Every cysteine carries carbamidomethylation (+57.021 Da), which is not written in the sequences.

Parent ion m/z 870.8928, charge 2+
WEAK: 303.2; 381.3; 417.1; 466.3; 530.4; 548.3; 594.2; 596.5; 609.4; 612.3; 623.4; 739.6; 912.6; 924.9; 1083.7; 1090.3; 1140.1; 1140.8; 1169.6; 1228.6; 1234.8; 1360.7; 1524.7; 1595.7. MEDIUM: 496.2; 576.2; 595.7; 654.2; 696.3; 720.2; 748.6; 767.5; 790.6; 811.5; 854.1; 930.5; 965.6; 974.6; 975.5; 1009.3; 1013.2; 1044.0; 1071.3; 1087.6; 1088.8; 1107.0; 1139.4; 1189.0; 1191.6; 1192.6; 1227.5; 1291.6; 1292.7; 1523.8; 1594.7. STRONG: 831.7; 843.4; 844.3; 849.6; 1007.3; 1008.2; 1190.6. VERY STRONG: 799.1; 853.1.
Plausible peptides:
- (+43.01)-TTGFGM(+15.99)IYDSLDYAK 85%
Modified residues: carbamylation on the N-terminus and oxidation on M6; Chemical formula: C77H113N17O27S; Bond coverage: 14 of 14; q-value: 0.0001; Neutral mass: 1739.771 Da
Peaks accounted for: 381.3 -> y3 | 496.2 -> y4 | 609.4 -> y5 | 696.3 -> y6 | 811.5 -> y7 | 974.6 -> y8 | 1087.6 -> y9 | 1234.8 -> y10 | 1291.6 -> y11 | 720.2 -> y12^2+ | 748.6 -> y13^2+ | 799.1 -> y14^2+ | 303.2 -> b3 | 654.2 -> b6 | 767.5 -> b7 | 930.5 -> b8 | 1360.7 -> b12 | 1523.8 -> b13 | 1594.7 -> b14 | 912.6 -> b8-H2O | 975.5 -> y8 13C | 1292.7 -> y11 13C | 1524.7 -> b13 13C | 1595.7 -> b14 13C

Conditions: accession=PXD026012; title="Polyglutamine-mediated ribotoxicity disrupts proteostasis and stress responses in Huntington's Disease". The study's record names Homo sapiens and Mus musculus. Conditions of this sample: method: CID, ion trap MS/MS peak list (MaxQuant). Digest: trypsin. MS2 resolution: low (0.5 m/z tolerance).